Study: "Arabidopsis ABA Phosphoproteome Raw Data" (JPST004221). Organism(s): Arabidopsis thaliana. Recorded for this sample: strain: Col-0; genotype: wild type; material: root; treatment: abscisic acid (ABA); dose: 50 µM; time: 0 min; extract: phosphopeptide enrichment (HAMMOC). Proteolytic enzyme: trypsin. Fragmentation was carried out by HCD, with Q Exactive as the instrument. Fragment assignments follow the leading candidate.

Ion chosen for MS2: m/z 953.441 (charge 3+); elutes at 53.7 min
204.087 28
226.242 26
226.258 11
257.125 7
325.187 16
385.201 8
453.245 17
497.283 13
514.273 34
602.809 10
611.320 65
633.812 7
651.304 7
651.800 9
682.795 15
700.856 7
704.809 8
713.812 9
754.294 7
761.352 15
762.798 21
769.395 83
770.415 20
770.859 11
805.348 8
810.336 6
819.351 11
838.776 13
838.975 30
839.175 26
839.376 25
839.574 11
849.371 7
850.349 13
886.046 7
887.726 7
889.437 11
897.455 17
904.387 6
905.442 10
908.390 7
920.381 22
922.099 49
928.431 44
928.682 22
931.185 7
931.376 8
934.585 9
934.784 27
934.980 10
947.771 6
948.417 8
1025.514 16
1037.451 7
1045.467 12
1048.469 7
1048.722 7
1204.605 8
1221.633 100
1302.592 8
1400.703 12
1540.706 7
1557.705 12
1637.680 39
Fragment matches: y4 (514.273), y7 (769.395), y7++ (385.201), y8 (897.455), y9 (1025.514), y11 (1221.633), y11++ (611.320), y23+++ (849.371), b8 (908.390), b14++ (762.798), b15 (1637.680), b15++ (819.351), b19++ (1045.467), y11-NH3 (1204.605), y11-NH3++ (602.809), b5-H3PO4 (497.283), b14-H3PO4++ (713.812), b14-NH3++ (754.294), b15-H2O++ (810.336), precursor-NH3+++ (947.771), internal-QQ (257.125), internal-PVQ (325.187), internal-PVQQ (453.245)
Likeliest peptide: GRVTT[Phospho]PSEEDSNNGLPVQQPGTPNQR
Posterior probability: 0.60
Competing matches: GRVT[Phospho]TPSEEDSNNGLPVQQPGTPNQR, 0.20; GRVTTPS[Phospho]EEDSNNGLPVQQPGTPNQR, 0.10
The fragments leave the site open.
Neutral mass: 2857.301 Da